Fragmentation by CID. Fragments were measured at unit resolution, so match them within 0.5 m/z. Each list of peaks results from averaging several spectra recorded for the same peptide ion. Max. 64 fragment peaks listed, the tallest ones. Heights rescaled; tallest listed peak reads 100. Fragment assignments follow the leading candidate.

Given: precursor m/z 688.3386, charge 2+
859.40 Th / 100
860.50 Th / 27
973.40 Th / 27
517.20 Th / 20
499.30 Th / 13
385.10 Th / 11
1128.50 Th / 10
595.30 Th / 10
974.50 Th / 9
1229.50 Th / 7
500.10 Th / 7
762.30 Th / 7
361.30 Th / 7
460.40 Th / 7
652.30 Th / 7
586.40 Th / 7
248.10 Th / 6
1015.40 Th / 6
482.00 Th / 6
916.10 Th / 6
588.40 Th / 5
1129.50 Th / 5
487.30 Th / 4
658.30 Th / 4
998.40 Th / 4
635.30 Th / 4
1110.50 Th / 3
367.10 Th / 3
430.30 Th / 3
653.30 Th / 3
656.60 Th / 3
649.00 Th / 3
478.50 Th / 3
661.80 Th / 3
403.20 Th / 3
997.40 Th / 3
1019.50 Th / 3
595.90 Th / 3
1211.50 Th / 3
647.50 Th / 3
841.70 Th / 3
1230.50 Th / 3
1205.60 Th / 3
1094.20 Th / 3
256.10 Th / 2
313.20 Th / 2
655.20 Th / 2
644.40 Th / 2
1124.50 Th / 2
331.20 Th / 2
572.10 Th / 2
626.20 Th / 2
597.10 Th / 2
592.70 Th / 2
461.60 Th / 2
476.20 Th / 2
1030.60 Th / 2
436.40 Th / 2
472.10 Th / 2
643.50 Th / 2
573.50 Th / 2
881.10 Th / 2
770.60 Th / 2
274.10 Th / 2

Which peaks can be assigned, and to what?
- 248.10: y2 +TK
- 361.30: y3 +I
- 460.40: y4 +V
- 588.40: y5 +Q
- 762.30: y7 +SS
- 859.40: y8 +P
- 430.30: y8 2+
- 973.40: y9 +N
- 487.30: y9 2+
- 595.30: y11 2+ +SE
- 274.10: b3 +ADS
- 403.20: b4 +E
- 517.20: b5 +N
- 1015.40: b10
- 1128.50: b11 +I
- 1229.50: b12 +T
- 658.30: y6-NH3
- 256.10: b3-H2O
- 385.10: b4-H2O
- 499.30: b5-H2O
- 997.40: b10-H2O
- 998.40: b10-NH3
- 1110.50: b11-H2O
- 1211.50: b12-H2O
- 860.50: y8 isotope
- 974.50: y9 isotope
- 1129.50: b11 isotope
- 1230.50: b12 isotope

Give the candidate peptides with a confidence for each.
ADSENPSSQVITK
ID confidence: secure, 99%

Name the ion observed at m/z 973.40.
m/z 973.40 is y9: the last 9 residues (NPSSQVITK), charge 1+.

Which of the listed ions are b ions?
b3, b4, b5, b10, b11 and b12.

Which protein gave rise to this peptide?
Pre-mRNA-splicing factor prp5 (prp5, O13615), residues 86 to 98.

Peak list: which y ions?
y2, y3, y4, y5, y7, y8, y9 and y11.